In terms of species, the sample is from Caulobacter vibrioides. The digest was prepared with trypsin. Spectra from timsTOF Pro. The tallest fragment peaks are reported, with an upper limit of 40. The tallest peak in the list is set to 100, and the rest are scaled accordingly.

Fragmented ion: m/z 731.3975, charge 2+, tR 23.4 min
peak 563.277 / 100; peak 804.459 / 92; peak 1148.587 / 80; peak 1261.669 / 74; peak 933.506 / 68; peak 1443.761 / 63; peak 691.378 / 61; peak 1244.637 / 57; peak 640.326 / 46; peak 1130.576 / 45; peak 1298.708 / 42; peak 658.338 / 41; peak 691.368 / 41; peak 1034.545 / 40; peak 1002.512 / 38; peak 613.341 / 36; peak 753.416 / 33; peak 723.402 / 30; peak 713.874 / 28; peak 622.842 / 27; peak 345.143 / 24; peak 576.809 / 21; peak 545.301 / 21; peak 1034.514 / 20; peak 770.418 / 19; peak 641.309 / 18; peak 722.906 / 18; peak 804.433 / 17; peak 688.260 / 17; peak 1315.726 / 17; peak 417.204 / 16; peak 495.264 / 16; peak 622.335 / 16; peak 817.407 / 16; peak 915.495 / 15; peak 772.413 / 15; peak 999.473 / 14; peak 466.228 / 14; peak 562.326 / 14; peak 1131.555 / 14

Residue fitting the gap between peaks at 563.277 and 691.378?
Gap 128.101: lysine (K), residue mass 128.095.

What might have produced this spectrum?
SLINTEIKPFTAQ [confident, 99%]

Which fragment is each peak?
{"y4": 466.228, "y5": 563.277, "y6": 691.378, "y7": 804.459, "y8": 933.506, "y9": 1034.545, "y10": 1148.587, "y11": 1261.669, "b6": 658.338, "b11^2": 622.842, "b12": 1315.726, "y8-18": 915.495, "y10-18": 1130.576, "y10-17": 1131.555, "y11-17": 1244.637, "y11-18^2": 622.335, "b6-18": 640.326, "b6-17": 641.309, "b7-18": 753.416, "b12-17": 1298.708}

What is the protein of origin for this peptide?
Alkyl hydroperoxide reductase C (B7Z12_08070, A0A258D8G5), residues 2 to 14 (shared; other genes: 1).

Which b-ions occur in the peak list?
b6, b11 and b12.